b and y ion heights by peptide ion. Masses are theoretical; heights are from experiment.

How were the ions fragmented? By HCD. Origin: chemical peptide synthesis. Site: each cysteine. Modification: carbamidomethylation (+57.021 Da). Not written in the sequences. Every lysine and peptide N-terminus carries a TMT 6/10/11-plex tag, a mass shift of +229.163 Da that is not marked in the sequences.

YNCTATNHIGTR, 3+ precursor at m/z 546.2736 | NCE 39
'175.119','43' = y1
'276.167','6' = y2
'292.169','37' = y5++
'333.188','100' = y3
'349.191','5' = y6++
'393.234','42' = b1
'399.714','5' = y7++
'435.233','3' = y8++
'446.272','100' = y4
'485.757','2' = y9++
'507.276','82' = b2
'583.331','48' = y5
'596.274','5' = b8++
'667.307','46' = b3
'697.374','47' = y6
'768.355','40' = b4
'798.422','42' = y7
'839.392','32' = b5
'869.459','27' = y8
'940.440','17' = b6
'970.506','7' = y9
'1054.483','22' = b7
'1130.537','3' = y10

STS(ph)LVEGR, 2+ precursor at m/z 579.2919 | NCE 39
'175.119','51' = y1
'232.140','100' = y2
'317.202','14' = b1
'361.183','13' = y3
'418.250','10' = b2
'460.251','8' = y4
'573.336','14' = y5
'926.443','2' = b6

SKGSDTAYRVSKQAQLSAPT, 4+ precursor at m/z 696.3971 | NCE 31
'217.118','100' = y2
'288.155','11' = y3
'467.274','22' = b5++
'765.772','11' = b15+++
'803.467','11' = b16+++
'832.478','39' = b17+++
'856.157','39' = b18+++

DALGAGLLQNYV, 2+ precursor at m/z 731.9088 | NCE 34
'281.150','13' = y2
'345.197','10' = b1
'395.193','3' = y3
'416.234','10' = b2
'529.318','13' = b3
'586.340','13' = b4
'657.377','16' = b5
'714.398','79' = b6
'827.482','100' = b7
'940.567','40' = b8
'1068.625','12' = b9
'1182.668','10' = b10

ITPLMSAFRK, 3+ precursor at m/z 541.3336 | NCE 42
'340.226','4' = y3++
'343.254','60' = b1
'376.276','80' = y1
'419.261','5' = y5++
'444.302','100' = b2
'484.781','7' = y6++
'589.849','92' = y8++
'623.863','7' = b9++
'640.373','55' = y9++
'654.439','72' = b4
'785.479','13' = b5
'837.514','13' = y5
'872.511','9' = b6
'943.548','7' = b7
'968.555','12' = y6
'1178.692','21' = y8
'1279.739','5' = y9

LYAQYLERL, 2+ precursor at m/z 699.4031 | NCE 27
'132.102','3' = y1
'288.203','63' = y2
'343.254','93' = b1
'417.246','10' = y3
'506.318','31' = b2
'530.330','7' = y4
'577.355','20' = b3
'633.856','100' = b8++
'693.393','11' = y5
'705.413','43' = b4
'821.452','7' = y6
'868.477','30' = b5
'892.489','21' = y7
'981.561','19' = b6
'1055.552','45' = y8
'1110.603','23' = b7